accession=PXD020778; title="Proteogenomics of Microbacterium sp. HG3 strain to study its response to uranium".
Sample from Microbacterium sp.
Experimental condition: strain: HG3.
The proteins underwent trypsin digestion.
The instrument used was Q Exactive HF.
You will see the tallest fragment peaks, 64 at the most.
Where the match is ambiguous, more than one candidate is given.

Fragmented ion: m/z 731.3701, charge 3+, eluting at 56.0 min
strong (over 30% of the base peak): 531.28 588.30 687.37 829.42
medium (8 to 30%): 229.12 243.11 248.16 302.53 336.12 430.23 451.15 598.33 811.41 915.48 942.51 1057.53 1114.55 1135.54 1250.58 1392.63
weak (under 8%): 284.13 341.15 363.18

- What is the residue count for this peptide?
  Residue count: 21.

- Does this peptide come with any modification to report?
  No, none.

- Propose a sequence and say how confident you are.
  RQALESGSIDGYDLVGPADTK
ID confidence: fairly confident
Other contenders: n/a

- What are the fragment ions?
  - 248.16: y2
- 531.28: y5
- 588.30: y6
- 687.37: y7
- 915.48: y9
- 1250.58: y12
- 598.33: b5
- 829.42: b8
- 942.51: b9
- 1057.53: b10
- 1114.55: b11
- 1392.63: b13
- 811.41: b8-H2O
- 229.12: int(ID)
- 284.13: int(PAD)
- 336.12: int(DGY)
- 341.15: int(GPAD)
- 451.15: int(DGYD)

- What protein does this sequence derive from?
  ABC transporter substrate-binding protein (NMQ05_03915, A0ACD4B8U1, Microbacterium maritypicum), residues 277 to 297; it is shared, with other genes numbering 2.

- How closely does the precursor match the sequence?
  Theoretical m/z = 731.3658, thus error = +5.8 ppm.